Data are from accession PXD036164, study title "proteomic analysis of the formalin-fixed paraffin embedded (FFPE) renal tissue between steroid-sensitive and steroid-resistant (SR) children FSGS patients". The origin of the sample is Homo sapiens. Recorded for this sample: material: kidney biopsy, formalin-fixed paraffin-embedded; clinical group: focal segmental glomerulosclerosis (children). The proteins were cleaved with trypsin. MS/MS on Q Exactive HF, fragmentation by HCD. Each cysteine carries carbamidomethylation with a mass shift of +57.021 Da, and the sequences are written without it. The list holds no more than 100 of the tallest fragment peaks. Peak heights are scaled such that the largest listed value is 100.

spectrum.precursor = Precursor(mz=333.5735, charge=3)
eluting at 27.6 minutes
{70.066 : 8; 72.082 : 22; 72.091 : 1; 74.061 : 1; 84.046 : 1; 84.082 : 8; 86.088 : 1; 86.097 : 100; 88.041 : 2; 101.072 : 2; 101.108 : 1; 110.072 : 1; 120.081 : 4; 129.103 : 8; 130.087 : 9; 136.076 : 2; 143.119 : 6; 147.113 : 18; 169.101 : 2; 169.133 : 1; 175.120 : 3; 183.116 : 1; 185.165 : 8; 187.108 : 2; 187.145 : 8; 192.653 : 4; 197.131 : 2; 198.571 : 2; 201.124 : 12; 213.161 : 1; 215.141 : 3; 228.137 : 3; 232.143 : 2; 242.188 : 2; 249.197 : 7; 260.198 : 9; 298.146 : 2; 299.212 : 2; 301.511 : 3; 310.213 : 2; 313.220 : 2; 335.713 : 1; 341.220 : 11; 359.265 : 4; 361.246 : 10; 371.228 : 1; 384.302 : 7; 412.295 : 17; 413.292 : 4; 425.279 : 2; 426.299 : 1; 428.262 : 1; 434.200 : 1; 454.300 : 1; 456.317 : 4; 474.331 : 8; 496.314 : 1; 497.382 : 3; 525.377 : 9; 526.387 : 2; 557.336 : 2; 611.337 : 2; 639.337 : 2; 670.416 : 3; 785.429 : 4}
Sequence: KVAILILTK (leaning) / KVAILITLK (doubtful)
The order of two neighbouring residues is in doubt.
Observed mass: 997.699 Da
Matched peaks for the leading candidate: [(72.082, "imm(V)"), (74.061, "y(1)(2+)"), (84.082, "imm(K-17)"), (86.097, "imm(L/I)"), (101.108, "a(1)"), (129.103, "y(1)-18"), (130.087, "y(1)-17"), (147.113, "y(1)"), (187.145, "internal LT-28"), (197.131, "internal LT-18"), (215.141, "internal LT"), (299.212, "b(3)"), (361.246, "y(3)"), (384.302, "a(4)"), (412.295, "b(4)"), (456.317, "y(4)-18"), (474.331, "y(4)"), (497.382, "a(5)"), (525.377, "b(5)")]